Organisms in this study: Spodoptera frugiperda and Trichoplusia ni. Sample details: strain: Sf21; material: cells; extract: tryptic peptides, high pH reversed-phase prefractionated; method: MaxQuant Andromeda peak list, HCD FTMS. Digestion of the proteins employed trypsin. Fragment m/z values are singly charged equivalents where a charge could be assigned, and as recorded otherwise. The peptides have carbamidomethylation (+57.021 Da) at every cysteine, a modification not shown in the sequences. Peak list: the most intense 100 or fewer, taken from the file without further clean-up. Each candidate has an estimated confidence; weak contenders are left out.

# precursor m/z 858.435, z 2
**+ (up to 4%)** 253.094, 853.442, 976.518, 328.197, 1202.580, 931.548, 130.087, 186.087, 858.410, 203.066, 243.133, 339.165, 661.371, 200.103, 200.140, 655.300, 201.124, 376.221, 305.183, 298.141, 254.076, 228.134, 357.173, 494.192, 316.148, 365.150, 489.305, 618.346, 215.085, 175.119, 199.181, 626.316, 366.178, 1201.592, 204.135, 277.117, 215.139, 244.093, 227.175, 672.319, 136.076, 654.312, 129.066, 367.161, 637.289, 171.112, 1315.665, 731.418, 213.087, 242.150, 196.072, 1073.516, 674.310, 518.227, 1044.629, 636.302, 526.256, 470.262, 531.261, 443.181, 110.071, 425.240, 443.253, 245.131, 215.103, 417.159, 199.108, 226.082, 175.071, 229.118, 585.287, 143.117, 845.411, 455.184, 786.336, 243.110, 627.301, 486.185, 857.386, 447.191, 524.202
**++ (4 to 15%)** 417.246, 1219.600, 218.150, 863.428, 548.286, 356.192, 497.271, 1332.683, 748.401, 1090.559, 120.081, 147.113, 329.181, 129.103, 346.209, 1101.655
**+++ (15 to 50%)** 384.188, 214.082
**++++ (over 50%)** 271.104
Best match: (fo)-GQGLIENLDSLMAQAK (90%)
Modifications: formylation on the N-terminus
Bond coverage: 14 of 15
Observed mass: 1714.855 Da
Peak identities: 129.10 y1-H2O, 130.09 y1-NH3, 143.12 int GL-CO, 147.11 y1, 171.11 int GL, 175.07 int DS-CO, 186.09 a2, 196.07 b2-H2O, 199.18 int LI-CO, 200.10 int AQ, 200.14 y2-H2O, 201.12 y2-NH3, 203.07 int DS, 214.08 b2, 215.09 b2 M+1, 215.14 int IE-CO, 218.15 y2, 226.08 int EN-H2O, 227.18 int LI, 228.13 int NL, 229.12 int LD, 243.11 a3, 243.13 int IE, 244.09 int EN, 245.13 int LM, 253.09 b3-H2O, 254.08 b3-NH3, 271.10 b3, 298.14 int LDS-H2O, 316.15 int LDS, 328.20 y3-H2O, 329.18 y3-NH3, 346.21 y3, 356.19 a4, 366.18 b4-H2O, 367.16 b4-NH3, 384.19 b4, 417.25 y4, 447.19 int DSLM, 470.26 int LIEN, 497.27 b5, 531.26 y5-NH3, 548.29 y5, 626.32 b6, 661.37 y6, 748.40 y7, 845.41 y8-H2O, 853.44 b8, 863.43 y8, 976.52 y9, 1090.56 y10, 1201.59 y11-H2O, 1202.58 y11-NH3, 1219.60 y11, 1315.67 y12-NH3, 1332.68 y12